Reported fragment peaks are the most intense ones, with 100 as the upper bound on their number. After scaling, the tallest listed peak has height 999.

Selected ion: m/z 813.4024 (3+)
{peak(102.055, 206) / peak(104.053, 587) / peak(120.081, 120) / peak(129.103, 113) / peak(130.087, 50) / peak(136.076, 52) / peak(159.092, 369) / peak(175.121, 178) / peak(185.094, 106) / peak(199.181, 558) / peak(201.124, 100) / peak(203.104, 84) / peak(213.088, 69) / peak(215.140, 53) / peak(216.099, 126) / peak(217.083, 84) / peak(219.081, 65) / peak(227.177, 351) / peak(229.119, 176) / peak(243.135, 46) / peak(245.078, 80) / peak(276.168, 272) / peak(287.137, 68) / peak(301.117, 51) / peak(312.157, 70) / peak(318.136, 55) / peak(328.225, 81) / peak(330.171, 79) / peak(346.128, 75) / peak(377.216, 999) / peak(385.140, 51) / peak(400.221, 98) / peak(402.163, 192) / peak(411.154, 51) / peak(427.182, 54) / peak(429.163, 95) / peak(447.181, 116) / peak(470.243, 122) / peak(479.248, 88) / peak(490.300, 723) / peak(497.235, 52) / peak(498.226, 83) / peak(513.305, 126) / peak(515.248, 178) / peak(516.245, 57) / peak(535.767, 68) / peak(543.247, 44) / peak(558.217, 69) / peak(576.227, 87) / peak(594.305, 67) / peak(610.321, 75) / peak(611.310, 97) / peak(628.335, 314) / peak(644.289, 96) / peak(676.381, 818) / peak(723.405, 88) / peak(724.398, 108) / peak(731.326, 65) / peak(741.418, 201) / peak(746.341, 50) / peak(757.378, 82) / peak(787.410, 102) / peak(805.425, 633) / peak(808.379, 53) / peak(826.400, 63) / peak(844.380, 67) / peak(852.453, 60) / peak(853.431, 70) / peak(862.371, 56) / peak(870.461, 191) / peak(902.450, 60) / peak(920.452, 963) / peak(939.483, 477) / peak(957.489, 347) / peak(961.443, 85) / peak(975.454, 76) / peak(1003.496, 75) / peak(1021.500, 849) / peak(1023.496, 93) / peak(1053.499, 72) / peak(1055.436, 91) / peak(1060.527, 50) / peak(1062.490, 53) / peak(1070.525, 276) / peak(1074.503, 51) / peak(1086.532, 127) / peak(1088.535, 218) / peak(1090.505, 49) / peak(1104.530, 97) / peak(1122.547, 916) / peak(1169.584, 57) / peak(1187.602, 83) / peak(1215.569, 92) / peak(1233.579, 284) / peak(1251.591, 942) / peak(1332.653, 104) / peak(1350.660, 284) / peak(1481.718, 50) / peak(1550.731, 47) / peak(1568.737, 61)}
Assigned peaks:
  175.12 y1
  276.17 y2
  377.22 y3
  490.30 y4
  676.38 y5
  805.43 y6
  920.45 y7
  1021.50 y8
  1122.55 y9
  1251.59 y10
  1350.66 y11
  1568.74 y13
  227.18 b2
  328.23 b3
  513.31 b5
  628.34 b6
  741.42 b7
  870.46 b8
  957.49 b9
  1088.54 b10
  1187.60 b11
  787.41 y6-H2O
  1003.50 y8-H2O
  1104.53 y9-H2O
  1233.58 y10-H2O
  1332.65 y11-H2O
  1550.73 y13-H2O
  610.32 b6-H2O
  611.31 b6-NH3
  723.41 b7-H2O
  724.40 b7-NH3
  852.45 b8-H2O
  853.43 b8-NH3
  939.48 b9-H2O
  1070.53 b10-H2O
  1169.58 b11-H2O
  199.18 a2
  185.09 internal-TT-H2O
  201.12 internal-DI-CO
  203.10 internal-TT
  215.14 internal-LT
  216.10 internal-TN
  217.08 internal-ES
  219.08 internal-SM
  229.12 internal-DI
  243.14 internal-IE
  245.08 internal-DE
  287.14 internal-TNA
  301.12 internal-NAD
  346.13 internal-TDE
  400.22 internal-LTNA
  402.16 internal-TNAD
  102.06 immonium E
  104.05 immonium M
  159.09 immonium W
Candidate peptides:
1) ILTNADIESMVETTDEWITTR: 99%
Formula: C104H168N26O39S
Calculated monoisotopic mass: 2437.1683 Da
Error: +7.0 ppm
Explained intensity: 81%
From protein: Beta-ketoacyl-[acyl-carrier-protein] synthase III (fabH, Q72CS6)
Species: Nitratidesulfovibrio vulgaris
Measured neutral mass: 2437.185 Da

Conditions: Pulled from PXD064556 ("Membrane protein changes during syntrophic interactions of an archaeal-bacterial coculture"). Organisms in this study: Nitratidesulfovibrio vulgaris str. Hildenborough and Methanococcus maripaludis S2. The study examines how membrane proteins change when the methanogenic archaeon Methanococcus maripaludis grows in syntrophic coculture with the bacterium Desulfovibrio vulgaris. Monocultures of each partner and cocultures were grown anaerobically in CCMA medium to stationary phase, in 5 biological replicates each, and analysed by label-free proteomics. Conditions of this sample: material: whole cells; medium: CCMA medium, anaerobic, 37 °C; time: stationary phase. The digest was prepared with trypsin. For these measurements the instrument was Orbitrap Exploris 480 and fragmentation was done by HCD.